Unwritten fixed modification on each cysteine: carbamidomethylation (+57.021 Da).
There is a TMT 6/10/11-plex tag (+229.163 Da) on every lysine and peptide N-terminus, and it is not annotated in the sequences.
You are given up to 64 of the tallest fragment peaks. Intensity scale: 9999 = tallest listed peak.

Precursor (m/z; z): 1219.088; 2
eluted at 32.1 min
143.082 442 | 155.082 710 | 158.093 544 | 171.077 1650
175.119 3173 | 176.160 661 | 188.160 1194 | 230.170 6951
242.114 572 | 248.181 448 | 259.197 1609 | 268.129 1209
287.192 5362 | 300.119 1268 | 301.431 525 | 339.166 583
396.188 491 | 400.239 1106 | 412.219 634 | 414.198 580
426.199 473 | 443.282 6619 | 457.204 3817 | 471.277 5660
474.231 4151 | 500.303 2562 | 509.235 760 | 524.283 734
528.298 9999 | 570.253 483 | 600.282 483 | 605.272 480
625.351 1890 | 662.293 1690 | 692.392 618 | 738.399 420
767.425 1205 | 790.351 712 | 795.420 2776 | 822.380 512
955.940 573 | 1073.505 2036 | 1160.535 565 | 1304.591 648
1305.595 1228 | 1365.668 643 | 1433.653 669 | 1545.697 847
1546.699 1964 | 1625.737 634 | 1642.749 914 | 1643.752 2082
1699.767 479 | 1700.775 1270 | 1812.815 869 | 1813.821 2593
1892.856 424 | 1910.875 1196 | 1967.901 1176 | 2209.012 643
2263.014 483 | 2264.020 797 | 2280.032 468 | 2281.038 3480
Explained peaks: 175.119 is y1, 474.231 is y4, 605.272 is y5, 662.293 is y6, 790.351 is y7, 1073.505 is y10, 1160.535 is y11, 1304.591 is y13, 1545.697 is y16, 1642.749 is y17, 1699.767 is y18, 1812.815 is y19, 287.192 is b1, 400.239 is b2, 471.277 is b3, 528.298 is b4, 625.351 is b5, 738.399 is b6, 795.420 is b7, 158.093 is y1-NH3, 457.204 is y4-NH3, 600.282 is y12-H2O²⁺, 1625.737 is y17-NH3, 1892.856 is y20-NH3, 259.197 is a1, 443.282 is a3, 500.303 is a4, 767.425 is a7, 143.082 is int(P(+15.99)G-CO), 155.082 is int(GP), 171.077 is int(P(+15.99)G), 242.114 is int(P(+15.99)AG), 268.129 is int(GPP(+15.99)), 300.119 is int(P(+15.99)GE), 339.166 is int(P(+15.99)AGP), 412.219 is int(P(+15.99)GLQ), 426.199 is int(PP(+15.99)GAS), 509.235 is int(P(+15.99)AGPP(+15.99)G), 230.170 is whole tag
Best hit: GP(+15.99)AGPP(+15.99)GPP(+15.99)GASGSP(+15.99)GLQGMP(+15.99)GER
Confidence: moderate
Next best: none found
Precursor neutral mass: 2436.161 Da

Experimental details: The biological material was derived from Mus musculus. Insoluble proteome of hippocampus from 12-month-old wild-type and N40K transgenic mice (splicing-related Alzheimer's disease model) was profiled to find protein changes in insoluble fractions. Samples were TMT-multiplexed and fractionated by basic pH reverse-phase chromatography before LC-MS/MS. The sample: run type: fraction series; material: hippocampus; time: 12 months of age; extract: RIPA-insoluble fraction (8 M urea, 2% SDS); tmt mix: wild type and N40K transgenic; fraction: 25. Peptides were produced with trypsin as the protease. Instrument: Q Exactive HF (fragmentation by HCD).